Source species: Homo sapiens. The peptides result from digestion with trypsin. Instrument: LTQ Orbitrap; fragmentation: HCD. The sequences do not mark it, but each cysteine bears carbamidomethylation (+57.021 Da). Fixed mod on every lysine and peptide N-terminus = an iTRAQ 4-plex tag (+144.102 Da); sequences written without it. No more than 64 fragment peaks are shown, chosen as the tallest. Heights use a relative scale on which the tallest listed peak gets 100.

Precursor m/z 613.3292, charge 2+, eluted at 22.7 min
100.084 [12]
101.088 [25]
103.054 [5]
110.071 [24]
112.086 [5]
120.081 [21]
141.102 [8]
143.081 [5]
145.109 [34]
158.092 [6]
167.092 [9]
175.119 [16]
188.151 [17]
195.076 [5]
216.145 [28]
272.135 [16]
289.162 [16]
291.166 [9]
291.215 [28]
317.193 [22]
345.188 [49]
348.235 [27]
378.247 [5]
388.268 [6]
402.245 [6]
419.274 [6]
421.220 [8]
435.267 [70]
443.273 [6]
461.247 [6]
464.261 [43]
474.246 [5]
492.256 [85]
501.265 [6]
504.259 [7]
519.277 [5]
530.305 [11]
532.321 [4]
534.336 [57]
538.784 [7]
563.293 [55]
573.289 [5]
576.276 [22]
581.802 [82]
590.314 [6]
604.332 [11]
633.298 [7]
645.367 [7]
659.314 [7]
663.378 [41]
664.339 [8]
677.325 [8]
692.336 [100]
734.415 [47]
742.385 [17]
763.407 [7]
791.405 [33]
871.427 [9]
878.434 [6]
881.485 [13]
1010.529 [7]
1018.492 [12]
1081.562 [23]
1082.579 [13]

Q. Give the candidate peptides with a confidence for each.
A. {"SMTVEVSGK": "90%"}

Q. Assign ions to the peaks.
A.
145.109: intact tag
291.215: y1
348.235: y2
435.267: y3
534.336: y4
563.293: b4
604.332: prec-H2O(2+)
645.367: y5-H2O
663.378: y5
664.339: a5
692.336: b5
763.407: a6
791.405: b6
878.434: b7

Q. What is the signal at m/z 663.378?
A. Peak m/z 663.378 -> y5: the last 5 residues (EVSGK), charge 1+.

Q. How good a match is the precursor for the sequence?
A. m/z calculated: 613.3387. Resulting error: -15.4 ppm.

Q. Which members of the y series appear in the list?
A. y1, y2, y3, y4 and y5.

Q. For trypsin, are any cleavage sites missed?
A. No.